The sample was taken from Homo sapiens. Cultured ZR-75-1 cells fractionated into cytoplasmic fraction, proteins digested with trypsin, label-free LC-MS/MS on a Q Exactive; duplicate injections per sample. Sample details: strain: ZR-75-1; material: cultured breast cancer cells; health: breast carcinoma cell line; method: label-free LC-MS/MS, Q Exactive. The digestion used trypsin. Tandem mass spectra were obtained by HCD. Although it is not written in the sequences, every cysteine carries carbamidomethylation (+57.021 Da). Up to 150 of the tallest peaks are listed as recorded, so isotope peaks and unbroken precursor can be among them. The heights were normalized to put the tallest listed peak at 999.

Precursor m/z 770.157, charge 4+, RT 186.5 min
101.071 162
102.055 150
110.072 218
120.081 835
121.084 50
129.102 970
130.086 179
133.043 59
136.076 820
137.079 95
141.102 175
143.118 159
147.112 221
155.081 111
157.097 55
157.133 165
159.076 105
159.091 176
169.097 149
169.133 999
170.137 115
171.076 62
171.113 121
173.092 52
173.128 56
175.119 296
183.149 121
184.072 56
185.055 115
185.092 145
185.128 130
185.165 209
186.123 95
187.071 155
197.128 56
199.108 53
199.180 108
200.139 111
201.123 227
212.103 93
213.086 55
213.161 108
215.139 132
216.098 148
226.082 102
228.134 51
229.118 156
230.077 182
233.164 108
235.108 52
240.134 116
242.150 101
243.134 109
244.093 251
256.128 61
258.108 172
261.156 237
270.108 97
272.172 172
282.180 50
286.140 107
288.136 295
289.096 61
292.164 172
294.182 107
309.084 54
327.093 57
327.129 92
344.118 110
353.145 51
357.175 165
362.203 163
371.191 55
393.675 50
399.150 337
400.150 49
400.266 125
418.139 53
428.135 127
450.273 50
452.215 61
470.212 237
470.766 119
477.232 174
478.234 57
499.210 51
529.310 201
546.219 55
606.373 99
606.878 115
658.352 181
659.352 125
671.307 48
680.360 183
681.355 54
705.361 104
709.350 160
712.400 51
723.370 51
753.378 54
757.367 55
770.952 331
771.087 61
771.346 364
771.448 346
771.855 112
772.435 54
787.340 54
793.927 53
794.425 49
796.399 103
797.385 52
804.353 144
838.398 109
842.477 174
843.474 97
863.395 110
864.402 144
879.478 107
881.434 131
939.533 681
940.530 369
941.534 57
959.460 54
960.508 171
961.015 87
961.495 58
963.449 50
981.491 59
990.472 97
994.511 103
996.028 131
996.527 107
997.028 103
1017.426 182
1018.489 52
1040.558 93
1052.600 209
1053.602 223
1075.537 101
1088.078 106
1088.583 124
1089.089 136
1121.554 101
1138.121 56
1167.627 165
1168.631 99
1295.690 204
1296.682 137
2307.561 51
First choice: [+43.0058]-LMNETTAVALAYGIYKQDLPALEEKPR
ID confidence: almost certain
Elemental formula: C137H221N35O43S; Share of listed intensity explained: 35%; Protein: Heat shock 70 kDa protein 4 (HSPA4, P34932); Location: 170-196; Taxon: Homo sapiens; Measured neutral mass: 3076.599 Da; Residues the ladder does not order: N3-A7, A9-L10, Y12-I14, A21-L22
Identified fragments:
y_1	175.119
y_2	272.172
y_3	400.266
y_4	529.310
y_5	658.352
y_7	842.477
y_8	939.533
y_9	1052.600
y_10	1167.627
y_11	1295.690
y_12++	712.400
y_13++	793.927
y_16++	960.508
y_17++	996.028
y_19++	1088.078
b_1	157.097
b_2	288.136
b_7	804.353
b_7-NH3	787.340
a_1	129.102
internal AVA	242.150
internal LPA	282.180
internal QDL	357.175
imm. Q	101.071
imm. E	102.055
imm. Y	136.076
imm. Y isotope	137.079
y_5 isotope	659.352
y_13++ isotope	794.425
y_7 isotope	843.474
y_8 isotope	940.530
y_8 2nd isotope	941.534
y_16++ isotope	961.015
y_17++ isotope	996.527
y_17++ 2nd isotope	997.028
y_9 isotope	1053.602
y_19++ isotope	1088.583
y_19++ 2nd isotope	1089.089
y_10 isotope	1168.631
y_11 isotope	1296.682